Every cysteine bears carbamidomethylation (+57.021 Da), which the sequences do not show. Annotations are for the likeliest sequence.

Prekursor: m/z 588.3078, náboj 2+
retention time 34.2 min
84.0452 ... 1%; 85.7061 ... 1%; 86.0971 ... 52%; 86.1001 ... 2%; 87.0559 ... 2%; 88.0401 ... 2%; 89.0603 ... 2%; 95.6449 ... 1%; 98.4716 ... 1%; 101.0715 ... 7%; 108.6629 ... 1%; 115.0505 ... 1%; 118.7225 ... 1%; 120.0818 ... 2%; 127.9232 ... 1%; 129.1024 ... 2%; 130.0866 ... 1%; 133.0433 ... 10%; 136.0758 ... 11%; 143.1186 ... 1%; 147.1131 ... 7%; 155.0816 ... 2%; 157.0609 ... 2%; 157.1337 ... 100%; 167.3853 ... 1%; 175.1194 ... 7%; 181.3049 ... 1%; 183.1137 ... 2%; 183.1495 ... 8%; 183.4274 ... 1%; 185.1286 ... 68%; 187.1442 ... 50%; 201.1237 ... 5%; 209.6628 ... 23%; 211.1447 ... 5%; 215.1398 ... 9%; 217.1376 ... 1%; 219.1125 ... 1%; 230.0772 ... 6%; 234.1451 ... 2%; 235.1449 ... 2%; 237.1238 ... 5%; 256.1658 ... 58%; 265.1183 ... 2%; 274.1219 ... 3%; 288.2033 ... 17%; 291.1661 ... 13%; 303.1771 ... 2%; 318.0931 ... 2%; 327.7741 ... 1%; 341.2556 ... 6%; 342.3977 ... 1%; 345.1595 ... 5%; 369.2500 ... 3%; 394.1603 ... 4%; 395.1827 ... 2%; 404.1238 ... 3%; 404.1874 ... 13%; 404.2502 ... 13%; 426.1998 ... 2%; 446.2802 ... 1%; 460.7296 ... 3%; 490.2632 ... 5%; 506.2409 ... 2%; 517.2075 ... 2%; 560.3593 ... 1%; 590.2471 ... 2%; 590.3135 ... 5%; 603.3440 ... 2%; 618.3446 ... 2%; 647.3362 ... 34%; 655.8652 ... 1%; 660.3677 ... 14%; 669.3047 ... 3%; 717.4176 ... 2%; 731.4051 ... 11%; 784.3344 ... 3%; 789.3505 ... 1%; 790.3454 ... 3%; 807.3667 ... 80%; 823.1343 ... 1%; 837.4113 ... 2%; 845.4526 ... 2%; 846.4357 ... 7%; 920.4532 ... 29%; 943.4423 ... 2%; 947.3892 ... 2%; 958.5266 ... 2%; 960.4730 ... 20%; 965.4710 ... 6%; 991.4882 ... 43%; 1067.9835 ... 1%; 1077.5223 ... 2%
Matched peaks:
- y(1), 147.11
- y(2), 234.15
- y(3), 291.17
- y(4), 404.25
- y(6), 590.31
- y(7), 647.34
- y(8), 807.37
- y(8)^2+, 404.19
- y(9), 920.45
- y(9)^2+, 460.73
- y(10), 991.49
- b(2), 185.13
- b(3), 256.17
- b(4), 369.25
- y(1)-18, 129.10
- y(1)-17, 130.09
- y(8)-18, 789.35
- y(8)-17, 790.35
- y(8)-18^2+, 395.18
- a(2), 157.13
- a(4), 341.26
- internal GG-28, 87.06
- internal GG, 115.05
- internal IC, 274.12
- internal AIC, 345.16
- internal CGGE, 404.12
- imm E-18, 84.05
- imm L/I, 86.10
- imm C(cam), 133.04
Candidate: AIAICGGELGSK
Posterior probability: 99%
Other candidates: none close
Calculated mass: 1174.6016 Da
Matched intensity: 65%
Cleavages seen: 9 of 11
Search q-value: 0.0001
Protein match: Fumarate hydratase class II (fumC, Q55674)
Neutral mass: 1174.601 Da
Residues whose order the peaks leave open: A1-I2, G7-E8

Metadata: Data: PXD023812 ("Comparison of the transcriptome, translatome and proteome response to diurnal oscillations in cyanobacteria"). The origin of the sample is Synechocystis sp. PCC 6803 substr. GT-I. Experimental condition: strain: PCC 6803 substrain GT-I; material: cells; medium: BG-11; setting: turbidostat photobioreactor, artificial day-night light regime, 7% CO2. The peptides come from proteins digested with trypsin. Fragmentation by HCD; spectra measured on Q Exactive HF.